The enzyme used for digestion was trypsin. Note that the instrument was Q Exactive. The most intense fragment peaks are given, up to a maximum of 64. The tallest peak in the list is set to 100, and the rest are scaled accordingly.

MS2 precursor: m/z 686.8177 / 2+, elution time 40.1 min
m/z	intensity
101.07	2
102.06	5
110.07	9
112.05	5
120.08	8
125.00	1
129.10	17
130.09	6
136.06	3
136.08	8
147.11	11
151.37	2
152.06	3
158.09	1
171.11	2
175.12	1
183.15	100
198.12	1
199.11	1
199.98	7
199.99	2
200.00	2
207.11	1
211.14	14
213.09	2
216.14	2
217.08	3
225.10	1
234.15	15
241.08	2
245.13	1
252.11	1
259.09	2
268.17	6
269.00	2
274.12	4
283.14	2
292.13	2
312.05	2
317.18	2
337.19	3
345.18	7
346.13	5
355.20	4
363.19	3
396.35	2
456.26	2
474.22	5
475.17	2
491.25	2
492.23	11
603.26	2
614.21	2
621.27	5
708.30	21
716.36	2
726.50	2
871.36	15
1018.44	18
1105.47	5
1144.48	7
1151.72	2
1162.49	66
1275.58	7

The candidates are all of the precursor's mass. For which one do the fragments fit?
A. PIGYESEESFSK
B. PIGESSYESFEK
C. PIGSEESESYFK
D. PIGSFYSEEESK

(D)
Matched b and y ions stand at 7 for A, 6 for B, 8 for C and 14 for D.

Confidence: high, 99%
Peaks accounted for: E immonium 102.06, F immonium 120.08, y1-H2O 129.10, y1-NH3 130.09, Y immonium 136.08, y1 147.11, internal IG 171.11, a2 183.15, b2 211.14, y2-H2O 216.14, internal SE 217.08, y2 234.15, internal EE-H2O 241.08, internal EE 259.09, b3 268.17, internal GSF-H2O 274.12, internal GSF 292.13, b4-H2O 337.19, y3-H2O 345.18, internal SEE 346.13, b4 355.20, y3 363.19, y4-H2O 474.22, internal SEEE 475.17, y4 492.23, y5-H2O 603.26, y5 621.27, y6 708.30, y7 871.36, y8 1018.44, y9 1105.47, y10-H2O 1144.48, y10 1162.49, y11 1275.58